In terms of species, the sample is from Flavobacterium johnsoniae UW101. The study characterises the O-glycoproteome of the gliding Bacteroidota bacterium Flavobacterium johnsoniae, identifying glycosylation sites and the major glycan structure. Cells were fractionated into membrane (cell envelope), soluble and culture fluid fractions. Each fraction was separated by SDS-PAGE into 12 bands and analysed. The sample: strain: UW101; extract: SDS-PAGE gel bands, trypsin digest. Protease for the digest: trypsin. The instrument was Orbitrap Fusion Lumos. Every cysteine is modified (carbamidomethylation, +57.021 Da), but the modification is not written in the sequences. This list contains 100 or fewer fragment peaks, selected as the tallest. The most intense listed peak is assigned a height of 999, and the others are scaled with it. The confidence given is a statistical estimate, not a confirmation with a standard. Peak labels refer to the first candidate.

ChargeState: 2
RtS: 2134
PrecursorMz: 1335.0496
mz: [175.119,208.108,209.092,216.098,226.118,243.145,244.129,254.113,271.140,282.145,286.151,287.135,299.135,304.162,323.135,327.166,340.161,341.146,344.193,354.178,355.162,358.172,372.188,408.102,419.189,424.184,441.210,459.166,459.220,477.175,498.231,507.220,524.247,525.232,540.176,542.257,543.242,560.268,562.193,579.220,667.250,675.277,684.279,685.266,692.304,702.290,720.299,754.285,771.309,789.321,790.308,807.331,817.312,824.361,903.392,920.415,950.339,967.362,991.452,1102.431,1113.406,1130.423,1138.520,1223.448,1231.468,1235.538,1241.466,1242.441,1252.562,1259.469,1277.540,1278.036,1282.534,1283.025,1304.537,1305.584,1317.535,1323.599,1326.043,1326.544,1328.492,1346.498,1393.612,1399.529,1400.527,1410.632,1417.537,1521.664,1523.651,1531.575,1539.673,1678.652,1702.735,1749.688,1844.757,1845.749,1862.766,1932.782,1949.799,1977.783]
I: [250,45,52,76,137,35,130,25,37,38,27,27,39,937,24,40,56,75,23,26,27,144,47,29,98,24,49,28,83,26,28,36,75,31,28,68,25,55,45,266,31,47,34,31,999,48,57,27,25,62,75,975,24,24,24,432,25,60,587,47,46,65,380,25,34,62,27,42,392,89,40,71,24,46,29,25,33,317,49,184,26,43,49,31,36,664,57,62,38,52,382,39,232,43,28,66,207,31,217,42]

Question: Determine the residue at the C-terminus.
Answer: Arginine (R).

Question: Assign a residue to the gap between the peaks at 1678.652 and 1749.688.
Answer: The residue mass of alanine (A) is 71.037, which matches the gap of 71.036.

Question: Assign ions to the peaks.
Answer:
175.119	y1+
304.162	y2+
419.189	y3+
579.220	y4+
692.304	y5+
920.415	y7+
991.452	y8+
1138.520	y9+
1252.562	y10+
1323.599	y11+
1410.632	y12+
1539.673	y13+
1702.735	y14+
1949.799	y16+
1277.540	y21++
244.129	b2+
358.172	b3+
459.220	b4+
560.268	b5+
720.299	b6+
807.331	b7+
967.362	b8+
1130.423	b9+
1259.469	b10+
1346.498	b11+
1417.537	b12+
1531.575	b13+
1678.652	b14+
1749.688	b15+
1862.766	b16+
1977.783	b17+
286.151	y2-H2O+
287.135	y2-NH3+
562.193	y4-NH3+
675.277	y5-NH3+
903.392	y7-NH3+
1235.538	y10-NH3+
1305.584	y11-H2O+
1393.612	y12-NH3+
1521.664	y13-H2O+
1932.782	y16-NH3+
226.118	b2-H2O+
340.161	b3-H2O+
341.146	b3-NH3+
441.210	b4-H2O+
542.257	b5-H2O+
543.242	b5-NH3+
702.290	b6-H2O+
789.321	b7-H2O+
790.308	b7-NH3+
950.339	b8-NH3+
1113.406	b9-NH3+
1241.466	b10-H2O+
1242.441	b10-NH3+
1328.492	b11-H2O+
1399.529	b12-H2O+
1844.757	b16-H2O+
1845.749	b16-NH3+
1102.431	a9+
1231.468	a10+
1326.043	p-H2O++
1326.544	p-NH3++
216.098	int NT
243.145	int KN
344.193	int KNT
408.102	int CSC
477.175	int NTTC
540.176	int SCYE
1278.036	y21++ M+1
1400.527	b12-H2O+ M+1

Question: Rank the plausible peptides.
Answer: DKNTTCSCYESANFAIDLCDER (99%)